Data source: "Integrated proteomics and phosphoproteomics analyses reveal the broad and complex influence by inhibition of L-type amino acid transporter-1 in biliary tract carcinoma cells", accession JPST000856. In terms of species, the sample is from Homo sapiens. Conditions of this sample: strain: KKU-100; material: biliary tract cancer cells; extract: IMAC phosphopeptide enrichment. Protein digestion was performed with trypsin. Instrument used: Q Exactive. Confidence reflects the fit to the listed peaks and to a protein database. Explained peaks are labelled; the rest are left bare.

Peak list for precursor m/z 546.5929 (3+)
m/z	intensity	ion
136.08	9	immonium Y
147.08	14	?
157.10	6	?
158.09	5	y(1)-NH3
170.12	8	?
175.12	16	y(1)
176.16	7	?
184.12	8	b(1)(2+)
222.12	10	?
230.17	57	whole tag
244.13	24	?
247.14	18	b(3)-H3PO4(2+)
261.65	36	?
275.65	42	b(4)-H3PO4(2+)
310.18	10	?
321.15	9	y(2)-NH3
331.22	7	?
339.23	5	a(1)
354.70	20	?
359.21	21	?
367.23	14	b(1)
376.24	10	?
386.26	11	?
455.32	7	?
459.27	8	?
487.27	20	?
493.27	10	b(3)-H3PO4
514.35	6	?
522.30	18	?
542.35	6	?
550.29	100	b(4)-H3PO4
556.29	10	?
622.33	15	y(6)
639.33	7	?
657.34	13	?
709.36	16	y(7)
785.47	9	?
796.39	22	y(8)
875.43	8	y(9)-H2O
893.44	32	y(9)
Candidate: (+229.16)-HGS(+79.97)GPPSSGGGLYR [0.99]
Modifications: a TMT 6/10/11-plex tag on the N-terminus and phosphorylation on S3; Precursor mass error: +0.4 ppm; Cleavages seen: 6 of 13; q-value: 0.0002; Protein: Chromobox protein homolog 8 (CBX8, Q9HC52); Location: 309-322; Neutral mass: 1636.757 Da; Residues the ladder does not order: G2-P5, G9-Y13